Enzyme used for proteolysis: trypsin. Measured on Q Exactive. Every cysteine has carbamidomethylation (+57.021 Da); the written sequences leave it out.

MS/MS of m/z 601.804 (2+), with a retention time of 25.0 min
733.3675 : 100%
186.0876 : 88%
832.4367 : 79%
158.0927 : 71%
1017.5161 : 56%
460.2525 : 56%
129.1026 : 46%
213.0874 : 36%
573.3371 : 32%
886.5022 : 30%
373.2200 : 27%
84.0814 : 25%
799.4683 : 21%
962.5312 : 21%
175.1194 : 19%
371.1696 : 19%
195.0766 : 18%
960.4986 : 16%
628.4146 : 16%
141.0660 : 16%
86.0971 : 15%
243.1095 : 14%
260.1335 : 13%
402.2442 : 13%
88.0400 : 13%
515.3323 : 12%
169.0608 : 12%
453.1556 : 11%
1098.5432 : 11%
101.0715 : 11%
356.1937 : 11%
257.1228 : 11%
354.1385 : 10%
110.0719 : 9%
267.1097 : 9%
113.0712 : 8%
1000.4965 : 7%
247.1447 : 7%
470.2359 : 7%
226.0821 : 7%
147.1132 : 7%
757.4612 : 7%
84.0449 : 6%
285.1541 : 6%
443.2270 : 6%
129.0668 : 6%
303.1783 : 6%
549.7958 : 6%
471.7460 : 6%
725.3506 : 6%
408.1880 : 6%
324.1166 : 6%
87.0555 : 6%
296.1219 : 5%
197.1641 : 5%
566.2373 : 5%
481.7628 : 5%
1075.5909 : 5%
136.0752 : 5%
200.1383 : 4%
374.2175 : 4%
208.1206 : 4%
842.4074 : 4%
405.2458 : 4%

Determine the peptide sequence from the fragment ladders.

Precursor: m/z 601.804; charge: 2+; neutral mass: 1201.593 Da.

We read the y series from the C-terminus, starting from water plus a proton (19.018):
y1 175.1194: +156.1016 = R
y3 373.2200: +198.1006 = a gap (could be P + T, in either order)
y4 460.2525: +87.0325 = S
y5 573.3371: +113.0846 = L/I
y6 733.3675: +160.0304 = C(+57.02)
y7 832.4367: +99.0692 = V
y8 960.4986: +128.0619 = Q
y9 1017.5161: +57.0175 = G
From the final y ion to the whole peptide (MH+): 185.08 = a gap (could be A + N, or G + Q, in either order)

b fragments, read from the N-terminus, starting with one proton (1.007):
b2 186.0876: +185.0803 = a gap (could be A + N, or G + Q, in either order)
b3 243.1095: +57.0219 = G
b4 371.1696: +128.0601 = Q
b5 470.2359: +99.0663 = V

From these steps alone: [185.0803]GQVCLS[198.1006]R. Mass does not tell L from I, so L stands for either.

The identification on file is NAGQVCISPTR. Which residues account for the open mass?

185.0803 = NA (calculated 185.080)
198.1006 = PT (calculated 198.100)
Calculated mass 1201.587 Da; observed 1201.593 Da.

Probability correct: 99%
Identified fragments: 84.0449: imm Q-NH3, 86.0971: imm L/I, 87.0555: a1+, 101.0715: imm Q, 129.0668: internal AG, 158.0927: a2+, 169.0608: b2-NH3+, 175.1194: y1+, 186.0876: b2+, 226.0821: b3-NH3+, 243.1095: b3+, 257.1228: internal AGQ, 285.1541: internal GQV, 354.1385: b4-NH3+, 356.1937: y3-NH3+, 371.1696: b4+, 373.2200: y3+, 443.2270: y4-NH3+, 460.2525: y4+, 470.2359: b5+, 471.7460: y8-H2O++, 573.3371: y5+, 733.3675: y6+, 832.4367: y7+, 960.4986: y8+, 1000.4965: y9-NH3+, 1017.5161: y9+